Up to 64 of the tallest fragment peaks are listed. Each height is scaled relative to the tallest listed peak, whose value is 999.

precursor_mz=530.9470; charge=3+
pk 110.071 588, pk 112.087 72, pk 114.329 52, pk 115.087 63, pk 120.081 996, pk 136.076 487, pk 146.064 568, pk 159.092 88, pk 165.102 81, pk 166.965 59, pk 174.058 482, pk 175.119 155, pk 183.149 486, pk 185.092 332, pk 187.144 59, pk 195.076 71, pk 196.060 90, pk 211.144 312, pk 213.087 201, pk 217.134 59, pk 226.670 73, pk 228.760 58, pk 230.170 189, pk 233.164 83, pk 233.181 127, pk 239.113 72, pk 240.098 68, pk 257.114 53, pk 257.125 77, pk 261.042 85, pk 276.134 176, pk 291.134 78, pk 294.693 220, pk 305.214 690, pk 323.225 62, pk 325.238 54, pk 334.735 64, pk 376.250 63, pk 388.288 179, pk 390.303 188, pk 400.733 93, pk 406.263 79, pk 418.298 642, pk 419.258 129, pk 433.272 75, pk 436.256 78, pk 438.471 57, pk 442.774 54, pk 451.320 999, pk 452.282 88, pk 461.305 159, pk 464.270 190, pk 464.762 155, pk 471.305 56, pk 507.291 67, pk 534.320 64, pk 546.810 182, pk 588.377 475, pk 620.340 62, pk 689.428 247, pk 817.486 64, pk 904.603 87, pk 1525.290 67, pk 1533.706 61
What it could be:
  (ac)-MDPLFQQTHK(tmtpro) (firm)
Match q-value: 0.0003
Protein: Golgi SNAP receptor complex member 2 (GOSR2, O14653)
Position in protein: 1-10
Identified fragments:
pk 110.071 588 <Imm-H>, pk 112.087 72 <unassigned>, pk 114.329 52 <unassigned>, pk 115.087 63 <unassigned>, pk 120.081 996 <Imm-F>, pk 136.076 487 <unassigned>, pk 146.064 568 <a1>, pk 159.092 88 <unassigned>, pk 165.102 81 <unassigned>, pk 166.965 59 <unassigned>, pk 174.058 482 <b1>, pk 175.119 155 <unassigned>, pk 183.149 486 <internal PL-CO>, pk 185.092 332 <internal DP-CO>, pk 187.144 59 <unassigned>, pk 195.076 71 <unassigned>, pk 196.060 90 <unassigned>, pk 211.144 312 <internal PL>, pk 213.087 201 <internal DP>, pk 217.134 59 <unassigned>, pk 226.670 73 <unassigned>, pk 228.760 58 <unassigned>, pk 230.170 189 <unassigned>, pk 233.164 83 <unassigned>, pk 233.181 127 <unassigned>, pk 239.113 72 <internal TH>, pk 240.098 68 <unassigned>, pk 257.114 53 <unassigned>, pk 257.125 77 <internal QQ>, pk 261.042 85 <unassigned>, pk 276.134 176 <internal FQ>, pk 291.134 78 <unassigned>, pk 294.693 220 <y2 2+>, pk 305.214 690 <whole tag>, pk 323.225 62 <unassigned>, pk 325.238 54 <unassigned>, pk 334.735 64 <unassigned>, pk 376.250 63 <unassigned>, pk 388.288 179 <unassigned>, pk 390.303 188 <unassigned>, pk 400.733 93 <y4-NH3 2+>, pk 406.263 79 <unassigned>, pk 418.298 642 <unassigned>, pk 419.258 129 <unassigned>, pk 433.272 75 <unassigned>, pk 436.256 78 <unassigned>, pk 438.471 57 <unassigned>, pk 442.774 54 <unassigned>, pk 451.320 999 <y1>, pk 452.282 88 <unassigned>, pk 461.305 159 <unassigned>, pk 464.270 190 <y5-H2O 2+>, pk 464.762 155 <y5-NH3 2+>, pk 471.305 56 <unassigned>, pk 507.291 67 <unassigned>, pk 534.320 64 <unassigned>, pk 546.810 182 <y6 2+>, pk 588.377 475 <y2>, pk 620.340 62 <unassigned>, pk 689.428 247 <y3>, pk 817.486 64 <y4>, pk 904.603 87 <unassigned>, pk 1525.290 67 <unassigned>, pk 1533.706 61 <unassigned>

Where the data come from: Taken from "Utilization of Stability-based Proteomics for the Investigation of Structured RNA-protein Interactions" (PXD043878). organism=Homo sapiens. The sample: strain: LNCaP; material: nuclear lysate. Proteins were proteolysed with trypsin. Spectra from Orbitrap Exploris 480, fragmentation method HCD.